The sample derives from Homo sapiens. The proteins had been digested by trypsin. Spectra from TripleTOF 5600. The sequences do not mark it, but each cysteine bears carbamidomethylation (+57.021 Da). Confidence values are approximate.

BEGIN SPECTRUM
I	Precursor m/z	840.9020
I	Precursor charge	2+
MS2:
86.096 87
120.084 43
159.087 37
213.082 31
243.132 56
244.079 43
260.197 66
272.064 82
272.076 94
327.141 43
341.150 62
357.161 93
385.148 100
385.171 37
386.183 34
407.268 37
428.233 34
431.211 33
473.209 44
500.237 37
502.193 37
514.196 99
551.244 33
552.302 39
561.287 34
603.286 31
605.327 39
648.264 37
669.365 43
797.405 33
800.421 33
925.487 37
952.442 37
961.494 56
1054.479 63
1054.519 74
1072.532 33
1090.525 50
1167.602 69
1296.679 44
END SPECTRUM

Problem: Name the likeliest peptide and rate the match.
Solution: (pyro)-QCIELEQQFDFLK
P(correct): 99%
Close rivals: none found

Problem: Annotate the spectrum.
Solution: 86.10 [immonium L/I], 244.08 [a(2)+], 260.20 [y(2)+], 357.16 [a(3)+], 385.15 [b(3)+], 407.27 [y(3)+], 500.24 [internal ELEQ], 514.20 [b(4)+], 669.37 [y(5)+], 797.41 [y(6)+], 925.49 [y(7)+], 1054.52 [y(8)+], 1167.60 [y(9)+]

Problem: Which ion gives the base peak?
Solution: At m/z 385.148: b(3)+, corresponding to the first 3 residues (QCI), charge 1+.

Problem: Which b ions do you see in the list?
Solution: b3 and b4.